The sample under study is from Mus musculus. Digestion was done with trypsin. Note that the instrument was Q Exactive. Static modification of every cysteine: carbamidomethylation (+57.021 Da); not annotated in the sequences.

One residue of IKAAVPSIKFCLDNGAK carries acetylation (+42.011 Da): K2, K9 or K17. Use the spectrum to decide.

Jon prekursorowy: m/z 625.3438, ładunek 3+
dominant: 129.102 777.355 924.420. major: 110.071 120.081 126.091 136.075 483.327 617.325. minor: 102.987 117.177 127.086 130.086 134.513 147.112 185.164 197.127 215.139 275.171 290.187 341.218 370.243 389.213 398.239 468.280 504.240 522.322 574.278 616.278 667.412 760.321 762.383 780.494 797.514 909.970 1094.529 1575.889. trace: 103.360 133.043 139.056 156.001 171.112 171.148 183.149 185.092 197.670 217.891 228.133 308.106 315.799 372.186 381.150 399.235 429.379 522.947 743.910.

A modification at K9 accounts for b5 at 483.327, b8 at 780.494 and y9 at 1094.529, whereas one at K2 does not. Supporting ion data: y6 at 617.325, y7 at 777.355 and y8 at 924.420. Fit: K9, not K17. Answer: K9 (IKAAVPSIK[+42.0106]FCLDNGAK).

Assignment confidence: confident
Fragment assignments:
y1: 147.112
y3: 275.171
y4: 389.213
y5: 504.240
y6: 617.325
y7: 777.355
y8: 924.420
y9: 1094.529
b5: 483.327
b7: 667.412
b8: 780.494
y1-H2O: 129.102
y1-NH3: 130.086
y4-NH3: 372.186
y7-NH3: 760.321
int(AV): 171.112
int(PS): 185.092
int(VP): 197.127
int(FC): 308.106
int(KAAV): 370.243
int(PSIK[+42.0106]): 468.280
Imm-F: 120.081
Imm-K(ac)-NH3: 126.091
Imm-C(cam): 133.043